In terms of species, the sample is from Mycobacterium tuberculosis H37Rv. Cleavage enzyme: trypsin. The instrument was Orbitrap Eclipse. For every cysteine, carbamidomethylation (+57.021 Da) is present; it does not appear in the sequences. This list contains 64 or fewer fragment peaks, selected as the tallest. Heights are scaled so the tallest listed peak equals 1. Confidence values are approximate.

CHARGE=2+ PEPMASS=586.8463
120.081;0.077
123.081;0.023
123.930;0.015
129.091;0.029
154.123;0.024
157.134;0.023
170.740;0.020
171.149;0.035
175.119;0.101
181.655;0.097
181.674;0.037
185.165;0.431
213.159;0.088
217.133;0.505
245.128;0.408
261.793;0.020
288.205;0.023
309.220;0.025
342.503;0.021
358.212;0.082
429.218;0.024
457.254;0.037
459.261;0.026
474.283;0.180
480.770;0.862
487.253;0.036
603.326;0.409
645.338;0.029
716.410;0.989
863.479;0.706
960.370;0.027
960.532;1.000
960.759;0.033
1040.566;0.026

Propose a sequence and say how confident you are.
LVPFIEWLR [0.99]

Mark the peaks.
* 960.532 = y_7
* 716.410 = y_5
* 480.770 = y_7²⁺
* 863.479 = y_6
* 217.133 = PF-CO internal
* 185.165 = a_2
* 603.326 = y_4
* 245.128 = PF internal
* 474.283 = y_3
* 175.119 = y_1
* 213.159 = b_2
* 358.212 = PFI internal
* 120.081 = Imm-F
* 457.254 = y_3-NH3
* 487.253 = PFIE internal
* 288.205 = y_2